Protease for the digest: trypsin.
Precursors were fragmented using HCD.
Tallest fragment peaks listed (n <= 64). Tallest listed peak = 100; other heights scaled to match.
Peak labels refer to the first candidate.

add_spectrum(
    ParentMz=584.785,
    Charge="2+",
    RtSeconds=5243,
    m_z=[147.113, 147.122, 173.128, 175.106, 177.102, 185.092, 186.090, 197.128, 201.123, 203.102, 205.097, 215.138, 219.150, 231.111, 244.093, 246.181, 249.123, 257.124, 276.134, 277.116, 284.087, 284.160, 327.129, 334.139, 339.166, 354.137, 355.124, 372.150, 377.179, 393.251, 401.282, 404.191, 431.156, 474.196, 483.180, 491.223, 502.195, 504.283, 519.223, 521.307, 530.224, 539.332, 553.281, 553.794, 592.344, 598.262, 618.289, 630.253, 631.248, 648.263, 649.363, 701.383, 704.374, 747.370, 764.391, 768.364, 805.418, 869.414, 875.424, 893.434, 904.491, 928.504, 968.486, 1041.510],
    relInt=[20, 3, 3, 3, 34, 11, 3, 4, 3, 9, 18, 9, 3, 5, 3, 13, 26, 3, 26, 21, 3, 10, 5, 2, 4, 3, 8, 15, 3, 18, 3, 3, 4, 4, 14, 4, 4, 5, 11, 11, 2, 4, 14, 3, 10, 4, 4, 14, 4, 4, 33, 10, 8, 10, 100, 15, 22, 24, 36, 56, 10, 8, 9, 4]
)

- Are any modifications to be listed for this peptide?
  Yes: deamidation on N5.

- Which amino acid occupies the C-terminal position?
  Lysine [K].

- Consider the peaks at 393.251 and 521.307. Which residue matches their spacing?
  The gap is 128.056, which matches glutamine (Q), residue mass 128.059.

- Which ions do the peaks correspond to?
  147.113 = y1, 246.181 = y2, 393.251 = y3, 521.307 = y4, 592.344 = y5, 649.363 = y6, 764.391 = y7, 893.434 = y8, 276.134 = b3, 648.263 = b7, 504.283 = y4-NH3, 747.370 = y7-NH3, 875.424 = y8-H2O, 502.195 = b5-H2O, 630.253 = b7-H2O, 177.102 = internal-GF-CO, 205.097 = internal-GF, 244.093 = internal-N[Deamidated]GA, 249.123 = internal-FE-CO, 257.124 = internal-GAQ, 277.116 = internal-FE, 334.139 = internal-GFE, 372.150 = internal-N[Deamidated]GAQ, 404.191 = internal-GAQF

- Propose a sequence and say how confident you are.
  AGFEN[Deamidated]GAQFVK
Match confidence: very strong
Other possibilities: -

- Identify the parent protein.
  Large ribosomal subunit protein uL3 (rplC, Q6MJ15, Bdellovibrio bacteriovorus), residues 85 to 95.

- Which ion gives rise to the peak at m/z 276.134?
  m/z 276.134, ion b3, the first 3 residues (AGF), charge 1+.

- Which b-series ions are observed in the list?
  b3 and b7.

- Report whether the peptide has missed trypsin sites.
  Zero.